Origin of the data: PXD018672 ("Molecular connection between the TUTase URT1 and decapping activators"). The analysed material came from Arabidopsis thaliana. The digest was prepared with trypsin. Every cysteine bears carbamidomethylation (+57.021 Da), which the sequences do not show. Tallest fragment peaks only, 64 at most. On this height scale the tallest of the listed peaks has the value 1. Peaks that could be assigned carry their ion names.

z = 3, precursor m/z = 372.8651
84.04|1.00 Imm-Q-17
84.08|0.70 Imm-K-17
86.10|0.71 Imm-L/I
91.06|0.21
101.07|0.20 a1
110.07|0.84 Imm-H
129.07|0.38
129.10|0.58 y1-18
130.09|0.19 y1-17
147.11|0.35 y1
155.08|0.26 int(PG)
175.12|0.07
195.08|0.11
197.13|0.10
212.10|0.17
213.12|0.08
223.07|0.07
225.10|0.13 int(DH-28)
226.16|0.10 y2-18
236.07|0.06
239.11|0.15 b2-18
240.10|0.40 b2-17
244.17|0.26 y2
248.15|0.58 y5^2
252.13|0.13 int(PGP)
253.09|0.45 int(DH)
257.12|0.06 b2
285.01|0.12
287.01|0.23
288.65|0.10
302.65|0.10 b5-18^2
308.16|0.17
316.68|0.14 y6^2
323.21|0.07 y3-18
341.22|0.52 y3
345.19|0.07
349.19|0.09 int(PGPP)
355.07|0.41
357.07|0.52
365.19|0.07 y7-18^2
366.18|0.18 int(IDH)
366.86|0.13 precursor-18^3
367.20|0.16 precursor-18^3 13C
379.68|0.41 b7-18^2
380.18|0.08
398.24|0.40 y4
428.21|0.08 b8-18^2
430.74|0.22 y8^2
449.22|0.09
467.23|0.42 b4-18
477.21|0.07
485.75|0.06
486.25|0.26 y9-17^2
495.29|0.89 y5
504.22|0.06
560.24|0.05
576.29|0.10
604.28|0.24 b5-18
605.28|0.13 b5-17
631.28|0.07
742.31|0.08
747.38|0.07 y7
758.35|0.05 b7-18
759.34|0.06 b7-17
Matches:
  QQIDHPGPPK, probability 99%
Modifications: none | Formula: C49H77N15O15 | Theoretical neutral mass: 1115.5724 Da | Mass error: +1.0 ppm | Cleavages seen: 8 of 9 | Measured neutral mass: 1115.573 Da | Peptide ends: one end was not made by the enzyme